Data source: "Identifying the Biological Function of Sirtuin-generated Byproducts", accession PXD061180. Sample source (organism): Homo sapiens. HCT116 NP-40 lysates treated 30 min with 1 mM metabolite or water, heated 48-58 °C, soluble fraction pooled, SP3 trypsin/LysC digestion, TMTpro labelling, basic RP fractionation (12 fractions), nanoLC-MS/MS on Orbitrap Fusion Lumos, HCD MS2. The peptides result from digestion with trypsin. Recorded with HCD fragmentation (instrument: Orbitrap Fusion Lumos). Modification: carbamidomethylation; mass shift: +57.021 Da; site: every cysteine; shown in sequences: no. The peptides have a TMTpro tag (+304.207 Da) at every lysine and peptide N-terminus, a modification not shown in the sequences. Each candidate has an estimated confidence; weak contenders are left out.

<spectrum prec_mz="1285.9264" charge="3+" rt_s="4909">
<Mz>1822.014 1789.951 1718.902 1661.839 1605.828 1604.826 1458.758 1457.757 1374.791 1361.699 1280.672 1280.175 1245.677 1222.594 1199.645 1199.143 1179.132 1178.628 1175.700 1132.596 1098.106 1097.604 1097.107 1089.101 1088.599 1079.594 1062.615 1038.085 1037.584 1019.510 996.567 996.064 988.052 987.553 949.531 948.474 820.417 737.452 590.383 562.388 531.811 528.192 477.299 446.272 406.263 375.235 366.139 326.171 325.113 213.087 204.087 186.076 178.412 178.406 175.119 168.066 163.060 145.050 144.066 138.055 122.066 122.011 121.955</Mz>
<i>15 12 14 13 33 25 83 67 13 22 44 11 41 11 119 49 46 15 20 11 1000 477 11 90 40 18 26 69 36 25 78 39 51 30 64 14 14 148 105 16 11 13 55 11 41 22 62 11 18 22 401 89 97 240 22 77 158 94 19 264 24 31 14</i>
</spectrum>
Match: TALFPDLLAQGN(HexNAc2Hex9)ASLR - 0.90
Intensity explained: 68%
Protein: CD276 antigen (CD276, Q5ZPR3)
Residues whose order the peaks leave open: P5-D6, A9-Q10, G11-N12, S14-L15
Matched peaks:
ion	m/z
y1	175.119
y3	375.235
y4	446.272
b1	406.263
b2	477.299
b3	590.383
b4	737.452
b6	949.531
b7	1062.615
b8	1175.700
b10	1374.791
a3	562.388
HexNAc fragment oxonium	138.055
HexNAc fragment oxonium	144.066
HexNAc-2H2O oxonium	168.066
HexNAc-H2O oxonium	186.076
HexNAc oxonium	204.087
HexHexNAc oxonium	366.139
Hex2HexNAc oxonium	528.192
Y0 2+	996.064
Y1 2+	1097.604
Y2 2+	1199.143
Y3 2+	1280.175
int(PD)	213.087
int(PDL)	326.171
Y0 2+ isotope	996.567
Y1 2+ isotope	1098.106
Y2 2+ isotope	1199.645